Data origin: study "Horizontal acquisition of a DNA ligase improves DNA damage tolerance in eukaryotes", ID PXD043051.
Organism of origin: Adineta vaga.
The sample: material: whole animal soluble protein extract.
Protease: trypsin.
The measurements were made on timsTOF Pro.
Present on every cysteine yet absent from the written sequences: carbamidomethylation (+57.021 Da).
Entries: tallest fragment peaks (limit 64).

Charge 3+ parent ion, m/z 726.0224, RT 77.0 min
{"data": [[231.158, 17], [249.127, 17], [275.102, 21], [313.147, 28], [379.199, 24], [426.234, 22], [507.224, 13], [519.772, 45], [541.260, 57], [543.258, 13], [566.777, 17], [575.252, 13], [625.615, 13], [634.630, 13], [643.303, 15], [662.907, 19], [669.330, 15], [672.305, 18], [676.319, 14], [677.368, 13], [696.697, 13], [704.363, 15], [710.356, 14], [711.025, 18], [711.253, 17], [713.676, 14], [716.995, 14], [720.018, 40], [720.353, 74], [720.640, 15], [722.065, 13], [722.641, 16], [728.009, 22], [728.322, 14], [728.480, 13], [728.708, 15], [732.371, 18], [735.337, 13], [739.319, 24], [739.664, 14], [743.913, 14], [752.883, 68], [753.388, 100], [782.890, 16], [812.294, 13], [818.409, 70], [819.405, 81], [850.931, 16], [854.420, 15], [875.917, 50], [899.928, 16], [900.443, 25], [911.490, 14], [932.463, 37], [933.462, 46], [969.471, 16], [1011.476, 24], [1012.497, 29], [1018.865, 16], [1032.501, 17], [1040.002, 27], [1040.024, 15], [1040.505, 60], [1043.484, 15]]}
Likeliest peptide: PGSALDMPVRPPWTYEMTK
Probability correct: 99%
PTMs: none
Formula: C98H150N24O28S2
Monoisotopic mass: 2175.0493 Da
Precursor mass error: -1.8 ppm
Intensity explained: 44%
Bond coverage: 9 of 18
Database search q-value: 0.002
Neutral mass: 2175.045 Da
Annotation: 753.39 is b14 2+; 720.35 is p-NH3 3+; 818.41 is y13 2+; 752.88 is y12 2+; 1040.51 is y18 2+ iso1; 541.26 is b6; 875.92 is y14 2+; 720.02 is p-H2O 3+; 932.46 is y15 2+; 313.15 is b4; 1040.00 is y18 2+; 1011.48 is y17 2+; 379.20 is y3; 426.23 is b5; 672.31 is b7; 704.36 is y11 2+